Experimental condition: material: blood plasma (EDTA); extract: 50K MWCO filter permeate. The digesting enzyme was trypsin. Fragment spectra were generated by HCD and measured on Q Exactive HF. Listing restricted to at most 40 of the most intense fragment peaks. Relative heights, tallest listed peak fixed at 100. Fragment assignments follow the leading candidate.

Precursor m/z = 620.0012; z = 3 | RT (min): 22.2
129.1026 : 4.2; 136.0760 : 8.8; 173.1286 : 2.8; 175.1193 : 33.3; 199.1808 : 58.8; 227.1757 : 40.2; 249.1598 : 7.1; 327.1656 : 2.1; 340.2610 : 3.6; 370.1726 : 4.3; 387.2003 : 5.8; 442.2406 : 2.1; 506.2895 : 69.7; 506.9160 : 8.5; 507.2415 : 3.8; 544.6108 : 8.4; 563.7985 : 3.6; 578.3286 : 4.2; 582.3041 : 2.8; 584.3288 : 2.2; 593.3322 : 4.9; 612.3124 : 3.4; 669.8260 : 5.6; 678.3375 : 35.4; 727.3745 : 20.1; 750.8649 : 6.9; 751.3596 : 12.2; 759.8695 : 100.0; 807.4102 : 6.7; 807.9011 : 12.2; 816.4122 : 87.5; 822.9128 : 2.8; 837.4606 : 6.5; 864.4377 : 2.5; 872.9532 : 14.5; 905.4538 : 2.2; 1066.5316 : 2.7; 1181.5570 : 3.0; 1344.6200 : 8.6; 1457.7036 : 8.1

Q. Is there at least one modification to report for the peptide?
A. No, there is none to report.

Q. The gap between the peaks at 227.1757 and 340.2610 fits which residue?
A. The spacing of 113.0853 matches leucine or isoleucine (L/I), whose residue mass is 113.0841.

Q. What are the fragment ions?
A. 175.12 = y1 +R, 387.20 = y3 +PD, 727.37 = y7, 442.24 = y8^2 +R, 506.29 = y9^2 +K, 563.80 = y10^2 +D, 678.34 = y12^2 +DN, 759.87 = y13^2 +Y, 506.92 = y13^3, 816.41 = y14^2 +I, 544.61 = y14^3, 872.95 = y15^2 +L, 582.30 = y15^3, 227.18 = b2 +LL, 340.26 = b3 +I, 370.17 = y3-NH3, 612.31 = y6-H2O, 669.83 = y12-NH3^2, 750.86 = y13-H2O^2, 751.36 = y13-NH3^2, 807.41 = y14-H2O^2, 807.90 = y14-NH3^2, 864.44 = y15-NH3^2, 199.18 = a2, 136.08 = imm. Y

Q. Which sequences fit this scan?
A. LLIYDNDKRPSGVPDR
Posterior probability: 99%